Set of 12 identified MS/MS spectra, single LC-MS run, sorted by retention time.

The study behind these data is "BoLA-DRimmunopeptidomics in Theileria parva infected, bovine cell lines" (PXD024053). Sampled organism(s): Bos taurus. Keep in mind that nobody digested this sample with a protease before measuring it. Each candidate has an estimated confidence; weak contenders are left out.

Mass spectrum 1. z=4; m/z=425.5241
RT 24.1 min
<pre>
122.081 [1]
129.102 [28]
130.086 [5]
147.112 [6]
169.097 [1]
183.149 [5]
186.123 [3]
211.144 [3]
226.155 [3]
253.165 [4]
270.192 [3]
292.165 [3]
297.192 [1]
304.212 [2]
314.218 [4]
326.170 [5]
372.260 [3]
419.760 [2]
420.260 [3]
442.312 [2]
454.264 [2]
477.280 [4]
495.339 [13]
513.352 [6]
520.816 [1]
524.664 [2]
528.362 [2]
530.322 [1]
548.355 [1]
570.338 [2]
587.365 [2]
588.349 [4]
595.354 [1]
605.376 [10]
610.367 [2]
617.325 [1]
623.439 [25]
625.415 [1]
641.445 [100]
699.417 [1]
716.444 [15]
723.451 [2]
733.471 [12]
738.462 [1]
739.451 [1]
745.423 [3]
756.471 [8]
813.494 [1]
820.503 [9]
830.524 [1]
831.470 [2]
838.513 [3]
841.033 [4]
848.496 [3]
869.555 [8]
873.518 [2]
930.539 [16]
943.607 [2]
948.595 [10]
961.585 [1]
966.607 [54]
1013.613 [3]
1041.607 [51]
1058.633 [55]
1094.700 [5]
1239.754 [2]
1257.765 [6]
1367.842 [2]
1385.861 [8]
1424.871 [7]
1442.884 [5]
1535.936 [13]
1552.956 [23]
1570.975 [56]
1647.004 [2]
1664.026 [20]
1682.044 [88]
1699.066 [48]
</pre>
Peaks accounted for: 641.445: y5, 1570.975: y13, 1058.633: b9, 966.607: y8, 1041.607: b9-NH3, 1699.066: p, 129.102: y1-H2O, 1552.956: b13, 716.444: b6-NH3, 495.339: internal LRPK, 1535.936: b13-NH3, 733.471: b6, 605.376: b5, 948.595: y8-H2O, 756.471: y6, 1385.861: y11, 869.555: y7, 1424.871: b12, 147.112: y1, 1257.765: y10, 183.149: internal PL-CO, 326.170: internal PLD, 1094.700: y9, 130.086: y1-NH3, 477.280: internal GKKY, 314.218: b3, 588.349: b5-NH3, 226.155: internal KP, 186.123: b2, 372.260: y3, 420.260: internal KKY, 270.192: internal LR, 211.144: internal PL, 292.165: internal KY, 943.607: b8, 1367.842: y11-H2O, 1239.754: y10-H2O, 454.264: internal KPLD, 442.312: b4, 587.365: b5-H2O, 528.362: y4, 297.192: b3-NH3, 813.494: b7-NH3, 520.816: b9-H2O²⁺, 739.451: y6-NH3, 595.354: internal PLDLR, 830.524: b7, 169.097: b2-NH3, 738.462: y6-H2O, 548.355: internal KKYK
Match: KGKKYKPLDLRPKK
Est. probability: 99%
Taxon: Bos taurus | Observed mass: 1698.067 Da

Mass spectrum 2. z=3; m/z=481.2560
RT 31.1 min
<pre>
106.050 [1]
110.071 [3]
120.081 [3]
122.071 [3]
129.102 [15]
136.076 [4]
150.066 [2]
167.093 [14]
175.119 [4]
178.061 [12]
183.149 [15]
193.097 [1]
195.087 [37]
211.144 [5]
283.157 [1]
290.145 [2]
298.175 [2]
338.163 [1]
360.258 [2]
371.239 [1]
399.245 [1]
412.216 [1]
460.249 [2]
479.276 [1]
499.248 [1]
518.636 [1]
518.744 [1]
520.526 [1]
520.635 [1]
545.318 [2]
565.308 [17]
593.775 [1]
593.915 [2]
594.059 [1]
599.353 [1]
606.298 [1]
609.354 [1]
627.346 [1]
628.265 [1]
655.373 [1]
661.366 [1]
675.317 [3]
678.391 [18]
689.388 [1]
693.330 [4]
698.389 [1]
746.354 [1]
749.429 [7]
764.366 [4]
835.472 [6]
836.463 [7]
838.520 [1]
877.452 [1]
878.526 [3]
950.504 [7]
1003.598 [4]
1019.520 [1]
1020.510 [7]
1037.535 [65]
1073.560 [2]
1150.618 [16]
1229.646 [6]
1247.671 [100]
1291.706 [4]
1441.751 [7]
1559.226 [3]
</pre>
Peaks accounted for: 1247.671: y11, 1037.535: y9, 195.087: b2, 678.391: y5, 565.308: y4, 1150.618: y10, 183.149: internal PI-CO, 167.093: a2, 1441.751: p, 1020.510: y9-NH3, 950.504: y8, 749.429: y6, 836.463: y7, 211.144: internal PI, 175.119: y1, 693.330: b7, 764.366: b8, 120.081: imm. F, 675.317: b7-H2O, 110.071: imm. H, 298.175: internal PIS, 290.145: y2, 746.354: b8-H2O, 606.298: b6, 338.163: b7-H2O²⁺, 1019.520: y9-H2O, 877.452: b9, 661.366: y5-NH3, 283.157: y4²⁺, 499.248: internal PISNS, 412.216: internal PISN
Match: GHPISNSALFKDR
Est. probability: 99%
Taxon: Bos taurus | Observed mass: 1440.746 Da

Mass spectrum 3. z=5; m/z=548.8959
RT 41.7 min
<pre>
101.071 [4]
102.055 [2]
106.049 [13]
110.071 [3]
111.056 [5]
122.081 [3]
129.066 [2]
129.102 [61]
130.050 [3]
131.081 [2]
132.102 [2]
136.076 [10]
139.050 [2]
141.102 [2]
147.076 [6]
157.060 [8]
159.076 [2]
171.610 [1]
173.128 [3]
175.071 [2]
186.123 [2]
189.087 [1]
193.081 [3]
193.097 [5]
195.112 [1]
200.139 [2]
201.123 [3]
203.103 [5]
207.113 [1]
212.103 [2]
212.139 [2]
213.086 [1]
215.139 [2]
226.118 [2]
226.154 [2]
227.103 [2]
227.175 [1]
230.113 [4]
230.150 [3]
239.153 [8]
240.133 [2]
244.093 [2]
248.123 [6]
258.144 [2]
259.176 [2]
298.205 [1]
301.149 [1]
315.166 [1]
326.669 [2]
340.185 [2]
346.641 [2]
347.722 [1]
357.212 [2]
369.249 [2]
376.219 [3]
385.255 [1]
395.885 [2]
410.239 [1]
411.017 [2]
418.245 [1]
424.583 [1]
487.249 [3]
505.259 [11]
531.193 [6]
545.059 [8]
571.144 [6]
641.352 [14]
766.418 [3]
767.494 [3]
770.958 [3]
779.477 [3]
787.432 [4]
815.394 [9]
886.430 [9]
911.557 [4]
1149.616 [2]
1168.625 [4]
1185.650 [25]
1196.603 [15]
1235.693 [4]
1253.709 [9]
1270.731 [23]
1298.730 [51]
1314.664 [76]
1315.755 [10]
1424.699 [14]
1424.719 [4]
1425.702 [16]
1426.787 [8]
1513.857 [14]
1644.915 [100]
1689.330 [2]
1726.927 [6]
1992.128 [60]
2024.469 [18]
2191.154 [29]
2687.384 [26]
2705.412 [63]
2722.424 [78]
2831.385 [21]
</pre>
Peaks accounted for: 1314.664: y11, 1298.730: b12, 1185.650: b11, 1270.731: a12, 1425.702: y12-NH3, 1196.603: y10-NH3, 641.352: b12-NH3²⁺, 505.259: y4, 136.076: imm. Y, 815.394: y6, 886.430: y7, 1426.787: b13, 1726.927: b16, 147.076: y1, 248.123: y2, 1424.719: y12-H2O, 101.071: imm. Q, 230.113: y2-H2O, 1168.625: b11-NH3, 130.050: y1-NH3, 487.249: y4-H2O, 376.219: y3, 357.212: b3, 102.055: imm. E, 226.118: b2-H2O, 129.066: y1-H2O, 326.669: y5²⁺, 340.185: b3-NH3, 395.885: b11³⁺, 227.103: b2-NH3, 301.149: internal TQA, 385.255: internal KAKG
Match: KDLVEKAKGSELQTQAKAYFEKTQ
Est. probability: 99%
Taxon: Bos taurus | Observed mass: 2739.443 Da

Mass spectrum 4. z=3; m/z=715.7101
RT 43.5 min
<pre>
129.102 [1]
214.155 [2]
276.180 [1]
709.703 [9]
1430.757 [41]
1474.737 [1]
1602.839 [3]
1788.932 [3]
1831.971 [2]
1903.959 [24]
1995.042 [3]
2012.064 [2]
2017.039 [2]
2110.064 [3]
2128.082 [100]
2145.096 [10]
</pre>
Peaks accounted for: 1903.959: y16, 2145.096: p, 709.703: p-H2O³⁺, 1788.932: y15, 1602.839: y13, 1995.042: b17-NH3, 1831.971: b16-NH3, 2017.039: y17, 2012.064: b17, 214.155: a2, 1474.737: y12
Match: QIDSVKVWPRRPTGEVYD
Est. probability: 90%
Taxon: Bos taurus | Observed mass: 2144.108 Da

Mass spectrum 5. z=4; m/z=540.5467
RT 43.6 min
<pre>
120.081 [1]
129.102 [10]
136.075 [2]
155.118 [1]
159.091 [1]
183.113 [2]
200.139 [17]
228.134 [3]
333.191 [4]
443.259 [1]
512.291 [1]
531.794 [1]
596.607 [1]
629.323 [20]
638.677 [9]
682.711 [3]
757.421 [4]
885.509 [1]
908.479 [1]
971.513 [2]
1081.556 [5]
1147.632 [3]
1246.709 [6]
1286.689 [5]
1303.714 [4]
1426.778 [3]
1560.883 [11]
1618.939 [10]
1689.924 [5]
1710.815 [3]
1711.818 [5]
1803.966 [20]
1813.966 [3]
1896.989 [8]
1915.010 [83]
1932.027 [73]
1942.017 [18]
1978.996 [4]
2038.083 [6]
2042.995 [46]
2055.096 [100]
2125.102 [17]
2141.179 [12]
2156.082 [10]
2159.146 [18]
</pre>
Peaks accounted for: 1915.010: y15-NH3, 1932.027: y15, 629.323: y5, 1803.966: y14, 2159.146: p, 200.139: a2, 1560.883: y12, 1246.709: y10, 1689.924: y13, 757.421: y6, 1147.632: y9, 228.134: b2, 136.075: imm. Y, 159.091: imm. W, 885.509: y7, 443.259: y7²⁺
Match: NIQNEWKVYVKKPLDRE
Est. probability: 99%
Taxon: Bos taurus | Observed mass: 2158.158 Da

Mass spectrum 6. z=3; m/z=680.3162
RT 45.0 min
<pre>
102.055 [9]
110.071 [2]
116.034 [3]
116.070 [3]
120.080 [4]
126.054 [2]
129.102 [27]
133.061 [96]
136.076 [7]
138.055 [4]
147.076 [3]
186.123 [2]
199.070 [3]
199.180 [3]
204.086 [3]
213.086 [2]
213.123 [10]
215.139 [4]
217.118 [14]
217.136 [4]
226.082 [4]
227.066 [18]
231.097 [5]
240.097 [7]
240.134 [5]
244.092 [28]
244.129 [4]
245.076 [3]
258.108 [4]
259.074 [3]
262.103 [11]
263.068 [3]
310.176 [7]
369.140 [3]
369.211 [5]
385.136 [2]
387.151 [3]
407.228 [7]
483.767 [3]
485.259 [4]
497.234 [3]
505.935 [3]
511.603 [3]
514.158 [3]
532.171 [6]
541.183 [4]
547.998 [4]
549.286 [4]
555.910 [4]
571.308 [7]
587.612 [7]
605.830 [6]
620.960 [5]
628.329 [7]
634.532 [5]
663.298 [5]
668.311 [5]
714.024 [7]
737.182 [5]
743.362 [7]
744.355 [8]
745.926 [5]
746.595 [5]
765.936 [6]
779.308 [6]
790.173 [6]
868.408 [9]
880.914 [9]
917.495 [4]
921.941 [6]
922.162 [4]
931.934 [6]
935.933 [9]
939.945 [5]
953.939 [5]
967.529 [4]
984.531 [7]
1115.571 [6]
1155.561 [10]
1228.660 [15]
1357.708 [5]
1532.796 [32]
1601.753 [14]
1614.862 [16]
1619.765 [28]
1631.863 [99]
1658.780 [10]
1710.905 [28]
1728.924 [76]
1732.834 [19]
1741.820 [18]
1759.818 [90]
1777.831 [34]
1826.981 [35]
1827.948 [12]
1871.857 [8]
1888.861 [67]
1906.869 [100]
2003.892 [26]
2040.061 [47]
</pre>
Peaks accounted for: 1906.869: b16, 133.061: y1, 1759.818: b15-H2O, 1888.861: b16-H2O, 1777.831: b15, 244.092: y2-H2O, 1619.765: b13, 1228.660: b10, 1601.753: b13-H2O, 262.103: y2, 1658.780: b14-H2O, 102.055: a1, 880.914: b15-NH3²⁺, 744.355: b12-NH3²⁺, 984.531: b8, 743.362: b6, 240.097: b2-H2O, 628.329: b5, 605.830: b10-H2O²⁺, 1115.571: b9, 231.097: internal TE, 1357.708: b11, 953.939: b16²⁺, 258.108: b2, 244.129: internal DK, 549.286: b9-H2O²⁺, 387.151: b3, 369.140: b3-H2O, 263.068: internal M[+15.9949]D, 245.076: y2-NH3, 483.767: b8-H2O²⁺, 116.034: y1-NH3, 497.234: b4-H2O, 213.086: internal TE-H2O
Match: EQEKIDKLMIEM[+15.9949]DGTEN
Est. probability: 99%
Taxon: Bos taurus | Observed mass: 2037.927 Da

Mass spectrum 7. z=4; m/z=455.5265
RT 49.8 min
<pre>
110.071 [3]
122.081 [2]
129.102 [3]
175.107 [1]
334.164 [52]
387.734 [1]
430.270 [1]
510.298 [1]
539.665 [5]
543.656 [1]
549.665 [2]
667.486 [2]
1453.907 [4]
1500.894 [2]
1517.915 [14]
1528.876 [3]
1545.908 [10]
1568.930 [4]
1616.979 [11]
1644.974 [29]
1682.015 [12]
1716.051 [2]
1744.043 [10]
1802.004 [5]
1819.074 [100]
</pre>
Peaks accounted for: 1819.074: p, 1644.974: b14, 1517.915: a13, 1682.015: y15, 1616.979: a14, 1545.908: b13, 1744.043: b15, 1453.907: y13, 1568.930: y14, 110.071: imm. H, 1528.876: b13-NH3, 1716.051: a15, 175.107: y2
Match: HLDRILGFRRAPLVVG
Est. probability: 90%
Taxon: Bos taurus | Observed mass: 1818.077 Da

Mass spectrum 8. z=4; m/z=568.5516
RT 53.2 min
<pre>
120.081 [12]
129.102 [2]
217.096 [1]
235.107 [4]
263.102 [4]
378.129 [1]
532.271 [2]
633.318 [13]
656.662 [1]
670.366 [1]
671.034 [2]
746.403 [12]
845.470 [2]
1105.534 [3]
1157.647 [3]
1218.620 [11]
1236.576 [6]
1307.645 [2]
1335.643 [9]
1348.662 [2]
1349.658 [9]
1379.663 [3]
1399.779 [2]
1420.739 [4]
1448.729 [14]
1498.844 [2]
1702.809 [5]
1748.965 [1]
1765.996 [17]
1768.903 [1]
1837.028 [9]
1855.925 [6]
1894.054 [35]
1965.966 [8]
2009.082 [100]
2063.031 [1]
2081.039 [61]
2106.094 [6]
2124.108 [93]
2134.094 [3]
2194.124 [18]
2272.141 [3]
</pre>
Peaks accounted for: 2009.082: b18, 2124.108: b19, 1894.054: y17, 1765.996: y15, 120.081: imm. F, 1837.028: y16, 2106.094: b19-H2O, 235.107: a2, 263.102: b2, 670.366: b18³⁺, 1748.965: y15-NH3, 378.129: b3
Match: FDDGAGSVLRIQPLRVQRDE
Est. probability: 90%
Taxon: Bos taurus | Observed mass: 2270.177 Da

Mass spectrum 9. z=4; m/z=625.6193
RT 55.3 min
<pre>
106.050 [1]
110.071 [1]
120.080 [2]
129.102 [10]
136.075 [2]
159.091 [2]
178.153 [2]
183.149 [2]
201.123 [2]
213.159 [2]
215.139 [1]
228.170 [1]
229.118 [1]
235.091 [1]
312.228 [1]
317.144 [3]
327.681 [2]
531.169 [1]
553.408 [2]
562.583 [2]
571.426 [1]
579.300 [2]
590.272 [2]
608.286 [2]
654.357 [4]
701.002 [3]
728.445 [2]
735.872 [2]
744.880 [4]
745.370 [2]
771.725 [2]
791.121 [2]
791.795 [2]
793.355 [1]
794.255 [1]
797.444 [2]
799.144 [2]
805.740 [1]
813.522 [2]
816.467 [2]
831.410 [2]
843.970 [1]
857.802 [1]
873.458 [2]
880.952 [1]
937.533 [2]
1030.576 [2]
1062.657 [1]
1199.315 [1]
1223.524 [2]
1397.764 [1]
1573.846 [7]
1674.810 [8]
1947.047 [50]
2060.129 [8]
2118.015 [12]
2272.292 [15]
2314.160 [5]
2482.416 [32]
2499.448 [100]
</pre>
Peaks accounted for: 2499.448: p, 1947.047: y17, 2272.292: y20, 2060.129: y18, 1573.846: y14, 317.144: y3, 136.075: imm. Y, 873.458: y8, 553.408: b5, 728.445: b19³⁺, 1030.576: y18²⁺, 791.121: y21³⁺, 813.522: b7, 228.170: b2, 843.970: y15²⁺, 106.050: y1, 312.228: internal VVL
Match: KVVLIPYISSREKIDISKIPNS
Est. probability: 90%
Taxon: Bos taurus | Observed mass: 2498.448 Da

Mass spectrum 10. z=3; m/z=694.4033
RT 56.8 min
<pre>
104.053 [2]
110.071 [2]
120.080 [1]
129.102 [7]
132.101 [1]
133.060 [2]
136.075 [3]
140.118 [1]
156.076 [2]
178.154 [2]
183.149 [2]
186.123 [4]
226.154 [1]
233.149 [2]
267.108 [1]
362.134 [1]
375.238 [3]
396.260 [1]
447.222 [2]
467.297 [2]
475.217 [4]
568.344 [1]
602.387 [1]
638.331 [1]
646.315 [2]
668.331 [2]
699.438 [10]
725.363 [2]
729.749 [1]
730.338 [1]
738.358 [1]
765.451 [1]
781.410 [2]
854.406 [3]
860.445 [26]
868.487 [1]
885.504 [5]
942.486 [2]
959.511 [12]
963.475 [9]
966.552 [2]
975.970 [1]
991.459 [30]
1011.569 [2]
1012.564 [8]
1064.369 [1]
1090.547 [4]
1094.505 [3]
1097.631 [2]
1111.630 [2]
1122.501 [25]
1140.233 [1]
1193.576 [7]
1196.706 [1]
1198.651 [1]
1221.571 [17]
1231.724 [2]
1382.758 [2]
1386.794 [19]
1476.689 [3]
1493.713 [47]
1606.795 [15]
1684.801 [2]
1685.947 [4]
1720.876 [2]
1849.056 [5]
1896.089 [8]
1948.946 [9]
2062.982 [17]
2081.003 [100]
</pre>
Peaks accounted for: 699.438: y7, 1896.089: y18, 1849.056: b18, 885.504: y9, 1685.947: y16, 186.123: b2, 1382.758: b13, 233.149: y2, 966.552: y10-H2O, 1097.631: b10, 868.487: b17²⁺, 1196.706: b11, 120.080: imm. F, 132.101: y1, 396.260: b4, 602.387: y6
Match: GKPLPKDLTFVADPKAGITI
Est. probability: 90%
Taxon: Bos taurus | Observed mass: 2080.188 Da

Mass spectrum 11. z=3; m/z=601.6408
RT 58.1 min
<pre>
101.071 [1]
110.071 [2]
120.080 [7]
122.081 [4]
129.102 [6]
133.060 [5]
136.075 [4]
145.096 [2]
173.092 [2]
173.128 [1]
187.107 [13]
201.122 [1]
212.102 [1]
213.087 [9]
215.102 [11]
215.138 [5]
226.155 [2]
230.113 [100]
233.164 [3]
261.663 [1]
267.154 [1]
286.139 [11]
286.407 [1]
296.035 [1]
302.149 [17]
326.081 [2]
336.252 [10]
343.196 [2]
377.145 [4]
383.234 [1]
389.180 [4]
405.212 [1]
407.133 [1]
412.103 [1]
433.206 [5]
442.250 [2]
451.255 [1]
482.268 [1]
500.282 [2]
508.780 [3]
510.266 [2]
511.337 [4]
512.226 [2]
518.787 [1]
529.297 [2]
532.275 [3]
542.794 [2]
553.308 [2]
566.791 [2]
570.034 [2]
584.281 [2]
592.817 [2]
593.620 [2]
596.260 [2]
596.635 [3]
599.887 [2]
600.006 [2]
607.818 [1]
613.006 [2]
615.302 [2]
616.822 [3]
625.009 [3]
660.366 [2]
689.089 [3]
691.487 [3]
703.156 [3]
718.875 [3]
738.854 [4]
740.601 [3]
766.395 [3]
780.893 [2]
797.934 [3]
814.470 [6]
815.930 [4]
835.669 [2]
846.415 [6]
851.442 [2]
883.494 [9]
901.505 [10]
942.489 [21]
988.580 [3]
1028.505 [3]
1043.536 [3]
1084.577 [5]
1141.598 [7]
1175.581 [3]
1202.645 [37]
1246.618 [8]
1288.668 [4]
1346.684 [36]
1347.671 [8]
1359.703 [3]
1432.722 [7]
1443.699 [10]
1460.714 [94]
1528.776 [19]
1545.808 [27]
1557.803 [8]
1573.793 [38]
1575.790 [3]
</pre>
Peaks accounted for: 230.113: y2, 1460.714: b13, 1573.793: b14, 1545.808: a14, 187.107: a2, 215.102: b2, 286.139: b3, 213.087: y2-NH3, 120.080: imm. F, 1432.722: a13, 1084.577: b10, 433.206: b4, 133.060: y1, 377.145: internal FDN, 532.275: b5, 660.366: b6, 343.196: y3, 110.071: imm. H, 542.794: b10²⁺, 607.818: b11-NH3²⁺, 201.122: internal TV, 212.102: y2-H2O, 405.212: a4, 173.128: internal TV-CO
Match: DVAFVKHSTVFDNLPN
Est. probability: 99%
Taxon: Bos taurus | Observed mass: 1801.901 Da

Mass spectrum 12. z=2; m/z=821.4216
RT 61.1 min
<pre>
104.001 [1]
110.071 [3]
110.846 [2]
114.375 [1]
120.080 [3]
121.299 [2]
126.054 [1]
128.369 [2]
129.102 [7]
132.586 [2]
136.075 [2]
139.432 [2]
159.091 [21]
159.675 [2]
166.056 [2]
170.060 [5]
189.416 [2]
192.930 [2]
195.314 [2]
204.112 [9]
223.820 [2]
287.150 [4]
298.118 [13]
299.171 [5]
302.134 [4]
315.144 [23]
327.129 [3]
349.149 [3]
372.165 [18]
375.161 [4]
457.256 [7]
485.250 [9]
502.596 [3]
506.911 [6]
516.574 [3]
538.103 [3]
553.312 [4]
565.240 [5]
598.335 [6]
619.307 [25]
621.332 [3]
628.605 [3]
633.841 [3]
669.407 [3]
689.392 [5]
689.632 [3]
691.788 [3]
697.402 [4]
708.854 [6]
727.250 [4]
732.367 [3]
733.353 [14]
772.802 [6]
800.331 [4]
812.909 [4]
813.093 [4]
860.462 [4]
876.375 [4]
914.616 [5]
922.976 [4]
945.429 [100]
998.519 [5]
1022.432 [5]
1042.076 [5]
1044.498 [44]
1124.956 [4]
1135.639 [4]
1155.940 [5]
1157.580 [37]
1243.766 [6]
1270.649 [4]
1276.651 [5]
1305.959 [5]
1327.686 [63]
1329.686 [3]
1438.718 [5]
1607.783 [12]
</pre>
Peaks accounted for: 945.429: y8, 1327.686: y12, 1044.498: y9, 1157.580: y10, 619.307: y5, 315.144: b2, 159.091: imm. W, 372.165: b3, 733.353: y6, 298.118: b2-NH3, 485.250: b4, 457.256: a4, 129.102: y1-H2O, 598.335: b5, 299.171: internal QGL, 1438.718: y13-NH3, 812.909: p-NH3²⁺, 697.402: b6, 287.150: a2, 669.407: a6, 327.129: internal PDN, 136.075: imm. Y
Match: WQGLIVPDNPPYDK
Est. probability: 99%
Taxon: Bos taurus | Observed mass: 1640.829 Da